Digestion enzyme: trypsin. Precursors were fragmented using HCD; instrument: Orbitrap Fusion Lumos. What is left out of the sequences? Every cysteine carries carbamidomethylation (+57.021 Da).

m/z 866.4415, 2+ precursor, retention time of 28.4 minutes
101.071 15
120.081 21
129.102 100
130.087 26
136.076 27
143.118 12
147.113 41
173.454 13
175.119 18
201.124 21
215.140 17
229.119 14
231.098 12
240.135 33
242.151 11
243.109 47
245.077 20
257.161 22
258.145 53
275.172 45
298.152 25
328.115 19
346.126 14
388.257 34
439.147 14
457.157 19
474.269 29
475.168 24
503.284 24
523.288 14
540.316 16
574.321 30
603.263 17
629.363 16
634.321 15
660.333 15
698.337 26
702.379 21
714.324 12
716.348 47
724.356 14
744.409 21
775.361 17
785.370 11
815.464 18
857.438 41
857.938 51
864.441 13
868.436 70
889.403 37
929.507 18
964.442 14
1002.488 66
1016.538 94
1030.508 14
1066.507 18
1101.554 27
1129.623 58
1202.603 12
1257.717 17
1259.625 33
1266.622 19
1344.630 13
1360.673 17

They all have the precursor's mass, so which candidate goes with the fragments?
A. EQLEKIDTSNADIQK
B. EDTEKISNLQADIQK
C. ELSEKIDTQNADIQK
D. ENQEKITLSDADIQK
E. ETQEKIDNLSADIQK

EDTEKISNLQADIQK, option B.

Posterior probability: 0.99
Assigned peaks:
mz,ion
101.071,imm(Q)
129.102,y1-H2O
130.087,y1-NH3
147.113,y1
201.124,internal-IS
229.119,internal-DI
231.098,internal-TE
242.151,internal-LQ
245.077,b2
257.161,y2-H2O
258.145,y2-NH3
275.172,y2
328.115,b3-H2O
346.126,b3
388.257,y3
457.157,b4-H2O
475.168,b4
503.284,y4
574.321,y5
603.263,b5
629.363,y11²⁺
698.337,b6-H2O
702.379,y6
716.348,b6
744.409,y13²⁺
785.370,b7-H2O
815.464,y7
857.438,parent-H2O²⁺
857.938,parent-NH3²⁺
929.507,y8
1016.538,y9
1030.508,b9
1129.623,y10
1257.717,y11
1344.630,b12